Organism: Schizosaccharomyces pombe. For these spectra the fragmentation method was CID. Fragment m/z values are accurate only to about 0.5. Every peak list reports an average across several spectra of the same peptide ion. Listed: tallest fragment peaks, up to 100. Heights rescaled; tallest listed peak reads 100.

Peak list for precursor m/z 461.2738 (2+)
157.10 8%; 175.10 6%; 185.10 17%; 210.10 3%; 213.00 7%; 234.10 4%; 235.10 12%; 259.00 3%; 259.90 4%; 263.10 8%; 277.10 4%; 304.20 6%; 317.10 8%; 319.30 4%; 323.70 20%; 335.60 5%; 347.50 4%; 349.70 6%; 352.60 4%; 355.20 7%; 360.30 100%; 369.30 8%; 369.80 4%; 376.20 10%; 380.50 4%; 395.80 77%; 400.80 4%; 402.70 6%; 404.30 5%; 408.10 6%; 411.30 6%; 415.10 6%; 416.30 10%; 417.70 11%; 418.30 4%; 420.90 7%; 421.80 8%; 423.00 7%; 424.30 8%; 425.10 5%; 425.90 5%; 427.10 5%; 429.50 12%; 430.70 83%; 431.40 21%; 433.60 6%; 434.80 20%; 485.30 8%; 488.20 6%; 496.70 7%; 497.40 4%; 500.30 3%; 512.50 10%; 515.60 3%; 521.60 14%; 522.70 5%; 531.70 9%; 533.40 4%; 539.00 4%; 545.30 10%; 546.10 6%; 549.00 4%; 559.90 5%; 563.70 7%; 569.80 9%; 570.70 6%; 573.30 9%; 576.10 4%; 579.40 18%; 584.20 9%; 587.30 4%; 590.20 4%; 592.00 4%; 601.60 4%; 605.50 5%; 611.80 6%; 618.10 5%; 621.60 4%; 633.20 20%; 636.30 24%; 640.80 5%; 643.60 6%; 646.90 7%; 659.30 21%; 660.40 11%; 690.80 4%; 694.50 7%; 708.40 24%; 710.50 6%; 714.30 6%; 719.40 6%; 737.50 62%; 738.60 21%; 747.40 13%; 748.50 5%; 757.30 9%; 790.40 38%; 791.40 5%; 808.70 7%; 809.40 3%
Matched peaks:
317.10 → y3 +GLK
416.30 → y4 +V
579.40 → y5 +Y
636.30 → y6 +G
737.50 → y7 +T
185.10 → b2 +IA
719.40 → y7-H2O
360.30 → y7-H2O++
395.80 → y8-H2O++
587.30 → b6-H2O
157.10 → a2
738.60 → y7 isotope
Possible peptides:
1. IATGYVGLK - confident
Calculated mass: 920.5331 Da; Cleavages seen: 5 of 8; Source protein: Ubiquitin carboxyl-terminal hydrolase 5 (ubp5, Q09879); Location: 208-216; Order not fixed by the main ion series: I1-A2, G7-K9